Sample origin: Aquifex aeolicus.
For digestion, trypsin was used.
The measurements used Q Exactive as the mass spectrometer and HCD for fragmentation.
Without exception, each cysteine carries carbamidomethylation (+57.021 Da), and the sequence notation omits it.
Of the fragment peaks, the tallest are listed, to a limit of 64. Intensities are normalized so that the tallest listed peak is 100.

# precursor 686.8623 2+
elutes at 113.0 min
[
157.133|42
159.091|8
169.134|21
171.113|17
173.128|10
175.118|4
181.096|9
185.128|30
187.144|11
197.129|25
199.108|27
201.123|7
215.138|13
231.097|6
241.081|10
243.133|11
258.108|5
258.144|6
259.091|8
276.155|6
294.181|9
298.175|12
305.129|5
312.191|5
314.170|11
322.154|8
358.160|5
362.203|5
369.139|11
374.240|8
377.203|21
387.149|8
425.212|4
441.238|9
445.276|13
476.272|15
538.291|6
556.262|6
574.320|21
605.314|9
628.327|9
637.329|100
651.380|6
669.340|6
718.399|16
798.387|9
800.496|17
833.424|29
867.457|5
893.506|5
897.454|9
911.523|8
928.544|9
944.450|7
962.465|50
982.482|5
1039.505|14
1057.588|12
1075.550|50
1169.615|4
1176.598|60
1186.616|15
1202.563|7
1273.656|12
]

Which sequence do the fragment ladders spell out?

The neutral mass of the precursor (m/z 686.8623, 2+) is 1371.710 Da.

Beginning at water plus a proton (19.018), read the y ions from the C-terminus:
y2 276.155: +257.137 = a mass that would fit E + K, or R + T
y3 377.203: +101.048 = T
y4 476.272: +99.069 = V
y5 605.314: +129.042 = E
y6 718.399: +113.085 = L/I
y7 833.424: +115.025 = D
y8 962.465: +129.041 = E
y9 1075.550: +113.085 = L/I
y10 1176.598: +101.048 = T
y11 1273.656: +97.058 = P
What remains between the final y ion and the whole peptide (MH+)? 99.06 = V

The b ladder begins at 1.007 (a proton) and is read from the N-terminus:
b2 197.129: +196.122 = a mass that would fit P + V
b3 298.175: +101.046 = T
b(n) 897.454: +599.279 = unidentified residues

That gives VPTLEDLEVT[257.137]; these steps do not settle the rest. Read L as L or I.

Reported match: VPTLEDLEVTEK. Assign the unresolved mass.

The gap of 257.137 is EK, calculated 257.138.
Its calculated mass is 1371.713 Da, and the precursor gives 1371.710.

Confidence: 0.99
Fragment ions: 169.134 -> a2, 171.113 -> int(PT-28), 173.128 -> int(VT-28), 181.096 -> int(PT-18), 187.144 -> int(TL-28), 197.129 -> b2, 199.108 -> int(PT), 201.123 -> int(VT), 215.138 -> int(TL), 231.097 -> int(TE), 243.133 -> int(LE), 258.144 -> y2-18, 276.155 -> y2, 294.181 -> int(PTL-18), 298.175 -> b3, 312.191 -> int(PTL), 358.160 -> int(LED), 377.203 -> y3, 476.272 -> y4, 556.262 -> int(PTLED), 605.314 -> y5, 628.327 -> y11-18^2, 637.329 -> y11^2, 669.340 -> int(PTLEDL), 718.399 -> y6, 833.424 -> y7, 897.454 -> b8, 944.450 -> y8-18, 962.465 -> y8, 1075.550 -> y9, 1176.598 -> y10, 1273.656 -> y11